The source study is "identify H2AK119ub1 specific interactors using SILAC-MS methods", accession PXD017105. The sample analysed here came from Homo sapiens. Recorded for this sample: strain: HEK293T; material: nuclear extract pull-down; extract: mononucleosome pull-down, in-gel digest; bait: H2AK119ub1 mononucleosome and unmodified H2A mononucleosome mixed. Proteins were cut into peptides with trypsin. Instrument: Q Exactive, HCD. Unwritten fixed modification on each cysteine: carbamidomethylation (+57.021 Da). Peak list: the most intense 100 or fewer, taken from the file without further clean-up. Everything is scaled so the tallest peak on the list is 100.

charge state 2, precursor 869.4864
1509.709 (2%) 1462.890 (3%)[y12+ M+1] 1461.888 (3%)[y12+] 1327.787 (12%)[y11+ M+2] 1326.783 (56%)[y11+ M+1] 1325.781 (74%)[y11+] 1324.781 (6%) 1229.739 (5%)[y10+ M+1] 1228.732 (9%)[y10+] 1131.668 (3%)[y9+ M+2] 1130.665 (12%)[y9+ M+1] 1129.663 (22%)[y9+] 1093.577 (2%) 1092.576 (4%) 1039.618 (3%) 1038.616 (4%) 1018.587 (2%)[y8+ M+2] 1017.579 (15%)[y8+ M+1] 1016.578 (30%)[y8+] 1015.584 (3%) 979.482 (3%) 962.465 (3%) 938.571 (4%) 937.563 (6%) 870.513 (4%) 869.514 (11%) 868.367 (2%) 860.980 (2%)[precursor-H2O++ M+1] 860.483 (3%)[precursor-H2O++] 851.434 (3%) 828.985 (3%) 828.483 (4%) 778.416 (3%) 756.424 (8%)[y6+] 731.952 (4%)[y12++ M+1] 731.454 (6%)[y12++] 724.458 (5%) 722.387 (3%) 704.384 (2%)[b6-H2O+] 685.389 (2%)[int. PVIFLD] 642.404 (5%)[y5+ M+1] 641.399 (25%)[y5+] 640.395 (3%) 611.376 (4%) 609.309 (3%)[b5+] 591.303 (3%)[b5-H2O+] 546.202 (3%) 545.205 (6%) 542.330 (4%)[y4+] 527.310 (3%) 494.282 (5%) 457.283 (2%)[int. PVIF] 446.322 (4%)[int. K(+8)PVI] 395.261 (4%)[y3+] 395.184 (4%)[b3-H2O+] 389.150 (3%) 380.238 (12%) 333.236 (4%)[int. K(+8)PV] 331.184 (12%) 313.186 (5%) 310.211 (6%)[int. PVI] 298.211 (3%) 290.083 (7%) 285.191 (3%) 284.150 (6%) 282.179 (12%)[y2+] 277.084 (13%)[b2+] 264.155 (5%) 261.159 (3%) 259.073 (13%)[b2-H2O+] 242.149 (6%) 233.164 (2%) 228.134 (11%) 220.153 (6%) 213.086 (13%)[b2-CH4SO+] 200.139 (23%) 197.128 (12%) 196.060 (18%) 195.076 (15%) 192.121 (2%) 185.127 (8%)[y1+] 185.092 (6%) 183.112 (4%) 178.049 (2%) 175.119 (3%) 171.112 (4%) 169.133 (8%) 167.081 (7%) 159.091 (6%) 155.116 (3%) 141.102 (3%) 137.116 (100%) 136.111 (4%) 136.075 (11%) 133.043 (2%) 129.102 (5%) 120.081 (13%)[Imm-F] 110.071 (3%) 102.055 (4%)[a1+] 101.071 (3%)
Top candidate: EM(ox)K(+8)PVIFLDVFLPR(+10)
Posterior probability: 99%
Next best: none found
Mods: oxidation on M2, a heavy SILAC label on K3 and a heavy SILAC label on R14
Chemical formula: C70[13C]12H130N12[15N]6O20S
Error: -4.1 ppm
Backbone bonds with an ion: 11 of 13
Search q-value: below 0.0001
Taxon: Homo sapiens
Neutral mass: 1736.958 Da
Order not shown by the fragments: E1-M2, F7-L8